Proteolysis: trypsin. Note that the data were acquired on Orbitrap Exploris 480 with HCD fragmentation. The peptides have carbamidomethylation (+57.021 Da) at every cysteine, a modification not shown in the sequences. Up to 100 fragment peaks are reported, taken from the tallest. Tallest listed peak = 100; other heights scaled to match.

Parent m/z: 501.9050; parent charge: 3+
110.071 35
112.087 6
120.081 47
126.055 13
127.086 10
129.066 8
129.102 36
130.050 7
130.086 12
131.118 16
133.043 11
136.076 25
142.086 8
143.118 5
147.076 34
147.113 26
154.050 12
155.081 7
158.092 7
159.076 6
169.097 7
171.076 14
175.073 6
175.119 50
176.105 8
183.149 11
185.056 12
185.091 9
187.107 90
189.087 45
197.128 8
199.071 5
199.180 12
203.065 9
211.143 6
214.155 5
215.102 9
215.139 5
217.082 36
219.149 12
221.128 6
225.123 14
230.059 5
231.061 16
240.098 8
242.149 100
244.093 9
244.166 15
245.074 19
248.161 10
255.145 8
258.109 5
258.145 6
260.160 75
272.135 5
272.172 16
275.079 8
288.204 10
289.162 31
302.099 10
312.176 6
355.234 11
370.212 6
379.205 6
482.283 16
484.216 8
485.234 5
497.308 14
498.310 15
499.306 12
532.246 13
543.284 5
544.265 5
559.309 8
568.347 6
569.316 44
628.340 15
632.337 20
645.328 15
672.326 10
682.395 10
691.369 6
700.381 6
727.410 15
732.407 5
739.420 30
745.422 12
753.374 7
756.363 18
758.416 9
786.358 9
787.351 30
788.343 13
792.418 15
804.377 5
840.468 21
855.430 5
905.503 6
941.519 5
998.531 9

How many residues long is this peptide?
Length: 15 residues.

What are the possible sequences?
SEDSSGTTGLSGLHR (prob. 99%)

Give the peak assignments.
imm H 110.071
imm R-NH3 112.087
y1-NH3 158.092
y1 175.119
a2 189.087
b2-H2O 199.071
b2 217.082
int GLS 258.145
y2 312.176
y7^2 370.212
y4 482.283
y11^2 543.284
y5 569.316
y6 682.395
y7 739.420
y8 840.468
y9 941.519
y10 998.531